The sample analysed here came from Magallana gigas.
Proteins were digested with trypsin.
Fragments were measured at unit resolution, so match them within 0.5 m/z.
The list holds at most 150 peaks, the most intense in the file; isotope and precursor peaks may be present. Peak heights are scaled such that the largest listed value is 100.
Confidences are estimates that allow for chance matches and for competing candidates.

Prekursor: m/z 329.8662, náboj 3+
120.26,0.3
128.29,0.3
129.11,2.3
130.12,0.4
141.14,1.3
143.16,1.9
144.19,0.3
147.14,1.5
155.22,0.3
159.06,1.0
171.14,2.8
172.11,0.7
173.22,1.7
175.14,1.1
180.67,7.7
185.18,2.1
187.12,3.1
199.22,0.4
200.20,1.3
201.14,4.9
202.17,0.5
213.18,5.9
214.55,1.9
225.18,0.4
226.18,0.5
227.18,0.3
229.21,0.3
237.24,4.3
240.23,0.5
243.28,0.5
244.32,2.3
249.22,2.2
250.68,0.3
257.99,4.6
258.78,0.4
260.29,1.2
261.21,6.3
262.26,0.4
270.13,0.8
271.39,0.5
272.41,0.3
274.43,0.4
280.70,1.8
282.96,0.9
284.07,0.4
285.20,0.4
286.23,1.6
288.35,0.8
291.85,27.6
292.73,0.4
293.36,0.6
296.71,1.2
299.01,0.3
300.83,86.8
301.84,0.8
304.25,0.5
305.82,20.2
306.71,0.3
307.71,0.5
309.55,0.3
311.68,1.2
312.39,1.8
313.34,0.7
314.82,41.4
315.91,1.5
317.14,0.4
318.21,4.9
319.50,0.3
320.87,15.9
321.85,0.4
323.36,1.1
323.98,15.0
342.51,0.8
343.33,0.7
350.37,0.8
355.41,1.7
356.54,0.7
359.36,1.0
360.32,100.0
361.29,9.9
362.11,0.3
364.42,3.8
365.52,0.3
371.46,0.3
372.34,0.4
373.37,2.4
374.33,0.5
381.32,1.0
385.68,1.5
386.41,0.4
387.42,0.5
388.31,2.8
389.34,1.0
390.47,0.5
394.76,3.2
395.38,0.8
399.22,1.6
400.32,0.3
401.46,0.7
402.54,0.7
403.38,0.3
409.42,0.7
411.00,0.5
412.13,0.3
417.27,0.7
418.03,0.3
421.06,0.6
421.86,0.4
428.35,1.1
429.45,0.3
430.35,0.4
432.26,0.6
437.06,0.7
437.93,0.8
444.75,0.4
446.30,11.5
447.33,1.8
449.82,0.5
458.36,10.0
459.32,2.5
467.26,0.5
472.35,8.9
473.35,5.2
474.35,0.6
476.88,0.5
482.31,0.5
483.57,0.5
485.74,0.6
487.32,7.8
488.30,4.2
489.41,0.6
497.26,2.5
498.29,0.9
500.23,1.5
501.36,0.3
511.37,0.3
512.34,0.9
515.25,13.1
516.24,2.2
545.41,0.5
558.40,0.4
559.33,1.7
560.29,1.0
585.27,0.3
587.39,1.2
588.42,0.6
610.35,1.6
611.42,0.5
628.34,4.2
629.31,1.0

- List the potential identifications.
  AKLDSIVNK
Confidence: 0.99

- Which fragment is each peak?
  * 129.11 = y1-H2O+
* 237.24 = y4++
* 261.21 = y2+
* 305.82 = b6-H2O++
* 314.82 = b6++
* 323.98 = prec-H2O+++
* 360.32 = y3+
* 361.29 = y3+ 13C
* 364.42 = b7++
* 394.76 = y7++
* 497.26 = b5-H2O+
* 498.29 = b5-H2O+ 13C
* 515.25 = b5+
* 516.24 = b5+ 13C
* 628.34 = b6+
* 629.31 = b6+ 13C